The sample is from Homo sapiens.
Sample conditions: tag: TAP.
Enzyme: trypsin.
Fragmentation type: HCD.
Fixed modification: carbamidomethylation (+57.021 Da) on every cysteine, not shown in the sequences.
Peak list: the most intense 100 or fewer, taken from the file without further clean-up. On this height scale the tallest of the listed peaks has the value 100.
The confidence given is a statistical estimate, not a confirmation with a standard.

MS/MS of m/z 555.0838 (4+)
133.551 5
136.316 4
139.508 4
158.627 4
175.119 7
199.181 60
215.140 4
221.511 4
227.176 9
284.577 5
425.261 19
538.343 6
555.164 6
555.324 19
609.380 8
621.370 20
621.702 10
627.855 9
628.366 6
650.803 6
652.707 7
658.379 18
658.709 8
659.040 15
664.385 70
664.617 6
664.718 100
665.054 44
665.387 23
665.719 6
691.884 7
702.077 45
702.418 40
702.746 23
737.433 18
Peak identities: 175.119 y1; 199.181 a2; 227.176 b2; 425.261 y3; 538.343 y4; 609.380 y5; 621.370 y15^3; 621.702 y15^3+i; 664.385 y16^3; 664.718 y16^3+i; 665.054 y16^3+2i; 665.387 y16^3+3i; 702.077 y17^3; 702.418 y17^3+i; 737.433 y6
ID: LLEELVRKEKELQALLHR
Conf.: 0.90
PTMs: none
Molecular formula: C99H173N29O28
Calculated monoisotopic mass: 2216.3005 Da
Precursor error: +2.5 ppm
From protein: Mitogen-activated protein kinase kinase kinase 5 (MAP3K5, Q99683)
Organism: Homo sapiens
Order taken from the database: E4-L12, L16-H17